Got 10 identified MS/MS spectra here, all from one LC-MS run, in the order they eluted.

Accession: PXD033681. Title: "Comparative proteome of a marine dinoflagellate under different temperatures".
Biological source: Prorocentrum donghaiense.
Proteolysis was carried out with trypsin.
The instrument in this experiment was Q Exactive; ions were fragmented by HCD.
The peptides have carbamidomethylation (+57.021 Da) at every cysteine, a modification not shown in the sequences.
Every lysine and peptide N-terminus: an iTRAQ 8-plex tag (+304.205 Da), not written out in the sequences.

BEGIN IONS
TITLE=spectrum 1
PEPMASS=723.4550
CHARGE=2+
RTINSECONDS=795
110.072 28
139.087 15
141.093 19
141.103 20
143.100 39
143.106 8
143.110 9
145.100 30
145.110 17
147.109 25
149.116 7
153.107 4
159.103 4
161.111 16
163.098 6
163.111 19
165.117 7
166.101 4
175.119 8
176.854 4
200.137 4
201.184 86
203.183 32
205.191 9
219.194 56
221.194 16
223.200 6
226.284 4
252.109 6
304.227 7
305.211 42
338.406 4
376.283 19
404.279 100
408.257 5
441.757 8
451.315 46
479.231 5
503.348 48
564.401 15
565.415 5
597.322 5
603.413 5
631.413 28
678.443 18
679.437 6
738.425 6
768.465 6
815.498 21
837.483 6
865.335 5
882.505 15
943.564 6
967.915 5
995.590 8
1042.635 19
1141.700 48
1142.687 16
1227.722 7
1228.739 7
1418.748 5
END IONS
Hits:
- VVQHNIK - 0.99
Mass error: -1.5 ppm
Explained intensity: 42%
Backbone bonds with an ion: 6 of 6
Protein: PCI domain-containing protein (PCOR1329_LOCUS824, A0ABN9P8U8)
What each peak is: b1 (404.279); b2 (503.348); y1 (451.315); whole tag (305.211); b3 (631.413); H immonium (110.072); y4 (815.498); y6 (1042.635); a1 (376.283); y3 (678.443); b5 (882.505); y2 (564.401); b6 (995.590); b5^2 (441.757); b4 (768.465); y5 (943.564); y4^2 (408.257); internal-VQHN (479.231); a3 (603.413)

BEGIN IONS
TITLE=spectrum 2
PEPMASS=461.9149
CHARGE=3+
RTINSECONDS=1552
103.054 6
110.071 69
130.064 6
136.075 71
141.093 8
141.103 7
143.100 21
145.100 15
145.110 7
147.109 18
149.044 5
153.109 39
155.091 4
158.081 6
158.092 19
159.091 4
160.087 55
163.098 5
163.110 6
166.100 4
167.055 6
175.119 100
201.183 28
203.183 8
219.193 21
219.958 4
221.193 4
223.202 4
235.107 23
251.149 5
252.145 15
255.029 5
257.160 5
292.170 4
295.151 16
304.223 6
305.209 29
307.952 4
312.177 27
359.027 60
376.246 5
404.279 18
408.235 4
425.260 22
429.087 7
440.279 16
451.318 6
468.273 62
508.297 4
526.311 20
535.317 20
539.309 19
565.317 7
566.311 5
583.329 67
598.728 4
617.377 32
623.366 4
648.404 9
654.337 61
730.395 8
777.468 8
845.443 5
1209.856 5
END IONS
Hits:
- YADFGTLHR - 0.99
Mass error: -1.5 ppm
Explained intensity: 52%
Backbone bonds with an ion: 8 of 8
What each peak is: y1 (175.119); Y immonium (136.075); H immonium (110.071); y5 (583.329); b1 (468.273); b3 (654.337); y2 (312.177); y3 (425.260); y4 (526.311); y1-NH3 (158.092); b2 (539.309); y2-NH3 (295.151); a1 (440.279); y6 (730.395); y5-H2O (565.317); internal-LH (251.149); y5-NH3 (566.311); y3-NH3 (408.235); y4-H2O (508.297); y5^2 (292.170)

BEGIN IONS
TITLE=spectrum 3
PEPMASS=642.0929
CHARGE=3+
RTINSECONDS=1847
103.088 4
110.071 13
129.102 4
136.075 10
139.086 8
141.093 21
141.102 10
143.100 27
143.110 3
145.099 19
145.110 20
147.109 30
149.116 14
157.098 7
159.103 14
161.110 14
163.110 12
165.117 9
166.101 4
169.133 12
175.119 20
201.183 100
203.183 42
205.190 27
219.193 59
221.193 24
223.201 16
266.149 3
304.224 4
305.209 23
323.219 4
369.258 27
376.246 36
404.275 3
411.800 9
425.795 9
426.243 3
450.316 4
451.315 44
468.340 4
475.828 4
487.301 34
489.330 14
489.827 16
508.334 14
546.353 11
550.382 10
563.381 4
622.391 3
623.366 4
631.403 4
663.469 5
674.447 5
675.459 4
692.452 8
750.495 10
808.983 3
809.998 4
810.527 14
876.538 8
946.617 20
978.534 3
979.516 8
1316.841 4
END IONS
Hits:
- ALGKPVSLVK - 0.99
Mass error: -4.2 ppm
Explained intensity: 21%
Backbone bonds with an ion: 8 of 9
Protein: Thioredoxin domain-containing protein (PCOR1329_LOCUS9132, A0ABN9Q5Y8)
What each peak is: y1 (451.315); b1 (376.246); whole tag (305.209); y6 (946.617); b4^2 (489.827); b2 (489.330); b3 (546.353); y4 (750.495); y2 (550.382); y3 (663.469); b7^2 (631.403)

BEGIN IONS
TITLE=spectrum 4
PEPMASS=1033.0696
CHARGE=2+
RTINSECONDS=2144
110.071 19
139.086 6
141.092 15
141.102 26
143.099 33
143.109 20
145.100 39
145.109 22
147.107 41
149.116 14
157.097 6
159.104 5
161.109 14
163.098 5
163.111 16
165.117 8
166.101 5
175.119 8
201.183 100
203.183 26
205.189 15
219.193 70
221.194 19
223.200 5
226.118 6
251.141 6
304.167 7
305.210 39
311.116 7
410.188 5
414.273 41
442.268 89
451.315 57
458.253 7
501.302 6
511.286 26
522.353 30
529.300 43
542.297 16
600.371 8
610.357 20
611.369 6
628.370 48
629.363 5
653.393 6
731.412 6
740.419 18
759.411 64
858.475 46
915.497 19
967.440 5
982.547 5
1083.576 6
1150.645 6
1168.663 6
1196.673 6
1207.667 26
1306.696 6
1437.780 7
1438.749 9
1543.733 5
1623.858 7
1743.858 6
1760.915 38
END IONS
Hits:
- HSVMVGPALESMAK - 0.99
Mass error: -3.6 ppm
Explained intensity: 52%
Backbone bonds with an ion: 12 of 13
What each peak is: b1 (442.268); b4 (759.411); y1 (451.315); b3 (628.370); b5 (858.475); b2 (529.300); a1 (414.273); whole tag (305.210); y2 (522.353); b2-H2O (511.286); y9 (1207.667); b3-H2O (610.357); H immonium (110.071); b6 (915.497); y4 (740.419); b8^2 (542.297); a3 (600.371); y11 (1437.780); y13 (1623.858); internal-VG (157.097); y8 (1150.645); b9 (1196.673); y3 (653.393); b8 (1083.576); internal-GPA (226.118); a2 (501.302); a4 (731.412); y6 (982.547)

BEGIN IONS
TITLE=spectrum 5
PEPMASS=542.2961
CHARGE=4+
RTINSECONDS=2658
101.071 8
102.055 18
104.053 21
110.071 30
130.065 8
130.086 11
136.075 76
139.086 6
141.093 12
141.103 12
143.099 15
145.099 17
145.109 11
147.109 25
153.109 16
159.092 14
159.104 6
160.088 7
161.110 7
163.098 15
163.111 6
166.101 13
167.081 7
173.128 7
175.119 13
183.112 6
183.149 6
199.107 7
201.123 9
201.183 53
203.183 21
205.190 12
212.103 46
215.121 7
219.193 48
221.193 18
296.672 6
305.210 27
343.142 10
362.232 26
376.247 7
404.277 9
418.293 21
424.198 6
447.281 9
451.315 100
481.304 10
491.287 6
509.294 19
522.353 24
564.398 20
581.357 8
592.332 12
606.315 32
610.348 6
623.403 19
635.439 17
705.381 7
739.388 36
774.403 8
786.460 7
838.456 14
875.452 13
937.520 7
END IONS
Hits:
- GFTEVVTPNMYTAK - 0.99
Mass error: -4.6 ppm
Explained intensity: 43%
Backbone bonds with an ion: 10 of 13
What each peak is: y1 (451.315); Y immonium (136.075); b4 (739.388); y8-H2O^2 (606.315); whole tag (305.210); b1 (362.232); y2 (522.353); M immonium (104.053); y3 (623.403); b2 (509.294); E immonium (102.055); b5 (838.456); b3-H2O (592.332); internal-PNM (343.142); a2 (481.304); y4 (786.460); b6 (937.520); y10-H2O^2 (705.381); b3 (610.348); b2-H2O (491.287)

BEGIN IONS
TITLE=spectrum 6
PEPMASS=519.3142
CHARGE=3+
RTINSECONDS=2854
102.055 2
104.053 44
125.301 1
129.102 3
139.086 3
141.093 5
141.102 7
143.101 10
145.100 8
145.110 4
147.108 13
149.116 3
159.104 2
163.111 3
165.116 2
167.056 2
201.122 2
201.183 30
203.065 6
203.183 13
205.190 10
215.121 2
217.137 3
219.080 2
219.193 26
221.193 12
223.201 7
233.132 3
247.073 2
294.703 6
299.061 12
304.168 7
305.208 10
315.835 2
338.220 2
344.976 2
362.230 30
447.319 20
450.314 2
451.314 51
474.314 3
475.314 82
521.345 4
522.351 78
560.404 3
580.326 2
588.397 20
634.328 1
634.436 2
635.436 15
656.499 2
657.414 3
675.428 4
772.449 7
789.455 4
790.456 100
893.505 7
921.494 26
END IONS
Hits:
- GLISDMIAK - 0.99
Mass error: -3.7 ppm
Explained intensity: 70%
Backbone bonds with an ion: 8 of 8
Protein: Uncharacterized protein (PCOR1329_LOCUS13929, A0ABN9QQ15)
What each peak is: b5 (790.456); b2 (475.314); y2 (522.351); y1 (451.314); M immonium (104.053); b1 (362.230); b6 (921.494); a2 (447.319); b3 (588.397); y3 (635.436); whole tag (305.208); a6 (893.505); b5-H2O (772.449); internal-SD (203.065); b4 (675.428); b4-H2O (657.414); a3 (560.404); internal-IS (201.122); internal-DM-CO (219.080); internal-DM (247.073)

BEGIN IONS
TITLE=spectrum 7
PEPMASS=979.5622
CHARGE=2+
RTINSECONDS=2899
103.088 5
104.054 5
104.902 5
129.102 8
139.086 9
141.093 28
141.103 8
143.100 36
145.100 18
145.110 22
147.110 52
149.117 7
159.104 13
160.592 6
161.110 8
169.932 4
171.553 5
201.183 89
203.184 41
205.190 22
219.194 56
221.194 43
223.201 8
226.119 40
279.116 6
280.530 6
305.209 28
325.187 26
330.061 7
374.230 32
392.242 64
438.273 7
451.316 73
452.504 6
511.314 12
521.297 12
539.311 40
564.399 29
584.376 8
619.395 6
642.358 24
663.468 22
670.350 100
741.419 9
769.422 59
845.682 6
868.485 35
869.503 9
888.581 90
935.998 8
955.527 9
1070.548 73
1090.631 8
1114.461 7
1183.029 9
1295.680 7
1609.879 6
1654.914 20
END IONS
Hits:
- SFMVVSDPQVLK - 0.99
Mass error: -3.5 ppm
Explained intensity: 55%
Backbone bonds with an ion: 10 of 11
Protein: Uncharacterized protein (PCOR1329_LOCUS20838, A0ABN9RK70)
What each peak is: b3 (670.350); y5 (888.581); y1 (451.316); b7 (1070.548); b1 (392.242); b4 (769.422); internal-PQ (226.119); b2 (539.311); b5 (868.485); y2 (564.399); whole tag (305.209); internal-PQV (325.187); a3 (642.358); y3 (663.468); a2 (511.314); b2-H2O (521.297); a4 (741.419); b6 (955.527); y7 (1090.631); internal-FM (279.116); M immonium (104.054)

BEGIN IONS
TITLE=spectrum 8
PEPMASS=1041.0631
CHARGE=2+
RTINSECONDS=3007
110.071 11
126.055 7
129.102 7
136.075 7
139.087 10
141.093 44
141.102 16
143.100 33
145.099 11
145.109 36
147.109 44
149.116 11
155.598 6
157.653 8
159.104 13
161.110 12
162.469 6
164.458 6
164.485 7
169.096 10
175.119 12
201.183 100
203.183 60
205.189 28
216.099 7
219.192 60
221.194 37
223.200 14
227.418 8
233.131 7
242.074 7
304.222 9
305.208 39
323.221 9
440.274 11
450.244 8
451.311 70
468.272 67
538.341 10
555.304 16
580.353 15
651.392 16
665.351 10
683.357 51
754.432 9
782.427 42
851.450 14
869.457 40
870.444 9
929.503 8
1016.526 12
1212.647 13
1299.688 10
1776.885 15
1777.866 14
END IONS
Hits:
- YSQVSPVSMFAEK - 0.99
Mass error: -0.4 ppm
Explained intensity: 39%
Backbone bonds with an ion: 10 of 12
What each peak is: y1 (451.311); b1 (468.272); b3 (683.357); b4 (782.427); b5 (869.457); whole tag (305.208); b2 (555.304); y3 (651.392); y2 (580.353); b5-H2O (851.450); y8 (1212.647); y6 (1016.526); a1 (440.274); b3-H2O (665.351); y9 (1299.688); a4 (754.432); y5 (929.503); Y immonium (136.075)

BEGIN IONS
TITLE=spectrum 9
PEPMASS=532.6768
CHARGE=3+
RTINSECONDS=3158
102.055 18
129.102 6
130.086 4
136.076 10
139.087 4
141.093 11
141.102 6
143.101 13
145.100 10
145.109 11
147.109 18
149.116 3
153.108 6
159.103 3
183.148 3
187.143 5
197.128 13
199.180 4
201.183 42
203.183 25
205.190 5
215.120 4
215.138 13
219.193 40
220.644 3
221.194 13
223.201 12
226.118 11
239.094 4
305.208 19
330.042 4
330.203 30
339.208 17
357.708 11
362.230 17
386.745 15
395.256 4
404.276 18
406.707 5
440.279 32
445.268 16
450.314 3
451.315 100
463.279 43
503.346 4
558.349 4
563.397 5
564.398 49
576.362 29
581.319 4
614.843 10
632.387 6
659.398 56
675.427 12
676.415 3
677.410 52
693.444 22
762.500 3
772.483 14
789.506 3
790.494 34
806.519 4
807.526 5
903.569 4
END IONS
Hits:
- GTITLLELK - 0.99
Mass error: -2.1 ppm
Explained intensity: 55%
Backbone bonds with an ion: 8 of 8
What each peak is: y1 (451.315); b4-H2O (659.398); b4 (677.410); y2 (564.398); b2 (463.279); b5 (790.494); b3 (576.362); y3 (693.444); whole tag (305.208); E immonium (102.055); b1 (362.230); b2-H2O (445.268); b5-H2O (772.483); internal-TI (215.138); internal-TI-H2O (197.128); y3-H2O (675.427); internal-TI-CO (187.143); y4-NH3^2 (395.256); b6 (903.569); y4 (806.519); b3-H2O (558.349); y4-NH3 (789.506); a5 (762.500); y3-NH3 (676.415)

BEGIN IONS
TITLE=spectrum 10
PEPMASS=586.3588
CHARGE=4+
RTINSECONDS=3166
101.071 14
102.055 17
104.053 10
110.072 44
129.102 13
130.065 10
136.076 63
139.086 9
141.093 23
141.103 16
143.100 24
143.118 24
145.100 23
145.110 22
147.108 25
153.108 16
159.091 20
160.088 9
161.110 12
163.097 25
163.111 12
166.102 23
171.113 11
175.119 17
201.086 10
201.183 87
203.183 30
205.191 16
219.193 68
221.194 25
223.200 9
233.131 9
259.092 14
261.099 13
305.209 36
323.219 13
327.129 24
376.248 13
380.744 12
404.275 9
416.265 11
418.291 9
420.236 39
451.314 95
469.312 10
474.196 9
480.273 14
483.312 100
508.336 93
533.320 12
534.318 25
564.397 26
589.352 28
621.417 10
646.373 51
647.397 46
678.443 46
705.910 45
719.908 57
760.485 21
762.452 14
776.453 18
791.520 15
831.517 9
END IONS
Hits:
- DIKPDNFLIGLGK - 0.99
Mass error: -3.3 ppm
Explained intensity: 38%
Backbone bonds with an ion: 11 of 12
Protein: Casein kinase I (PCOR1329_LOCUS20076, A0ABN9RI83)
What each peak is: b3^2 (483.312); y1 (451.314); y2 (508.336); b7^2 (719.908); b6^2 (646.373); y4 (678.443); b1 (420.236); whole tag (305.209); b5^2 (589.352); internal-PDN (327.129); b8^2 (776.453); y5 (791.520); b2 (533.320); y3 (621.417); internal-PDNF (474.196)